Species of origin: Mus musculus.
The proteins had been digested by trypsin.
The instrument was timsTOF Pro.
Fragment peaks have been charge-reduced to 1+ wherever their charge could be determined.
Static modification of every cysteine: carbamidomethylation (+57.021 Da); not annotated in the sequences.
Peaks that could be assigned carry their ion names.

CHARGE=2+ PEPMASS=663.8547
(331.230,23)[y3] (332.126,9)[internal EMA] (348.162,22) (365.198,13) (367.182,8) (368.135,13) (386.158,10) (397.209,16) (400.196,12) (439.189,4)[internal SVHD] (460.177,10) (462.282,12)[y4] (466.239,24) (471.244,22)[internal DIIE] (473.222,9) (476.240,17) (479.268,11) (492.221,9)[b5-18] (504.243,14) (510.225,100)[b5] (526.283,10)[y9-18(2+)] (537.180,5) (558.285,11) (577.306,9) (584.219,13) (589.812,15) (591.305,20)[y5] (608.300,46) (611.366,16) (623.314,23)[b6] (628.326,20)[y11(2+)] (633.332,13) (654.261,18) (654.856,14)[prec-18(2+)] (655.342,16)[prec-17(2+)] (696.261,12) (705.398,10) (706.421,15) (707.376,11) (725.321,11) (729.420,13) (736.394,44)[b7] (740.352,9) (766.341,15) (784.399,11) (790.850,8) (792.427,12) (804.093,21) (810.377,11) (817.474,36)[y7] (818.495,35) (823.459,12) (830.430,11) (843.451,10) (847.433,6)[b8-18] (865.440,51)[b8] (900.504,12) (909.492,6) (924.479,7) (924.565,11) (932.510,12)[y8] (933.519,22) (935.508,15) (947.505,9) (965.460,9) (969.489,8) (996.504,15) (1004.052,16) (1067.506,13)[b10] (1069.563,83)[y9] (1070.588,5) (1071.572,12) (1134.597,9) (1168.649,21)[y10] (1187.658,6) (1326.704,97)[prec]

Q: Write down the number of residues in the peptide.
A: The peptide has 12 residues.

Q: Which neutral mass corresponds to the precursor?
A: In daltons, 1325.695, from (m/z − 1.00728) × 2.

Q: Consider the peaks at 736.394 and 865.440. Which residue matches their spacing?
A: Spacing 129.046 -> glutamate (E), residue mass 129.043.

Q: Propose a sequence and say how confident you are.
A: ASVHDIIEMAIK
Certainty: 0.99

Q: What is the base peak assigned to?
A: That's b5 at m/z 510.225, in other words the first 5 residues (ASVHD), charge 1+.

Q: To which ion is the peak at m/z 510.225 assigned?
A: The annotation at m/z 510.225 is b5, which stands for the first 5 residues (ASVHD), charge 1+.

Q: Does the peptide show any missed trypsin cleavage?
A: No missed cleavages.

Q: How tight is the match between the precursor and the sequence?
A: We calculate m/z 663.8579, so the error is -4.9 ppm.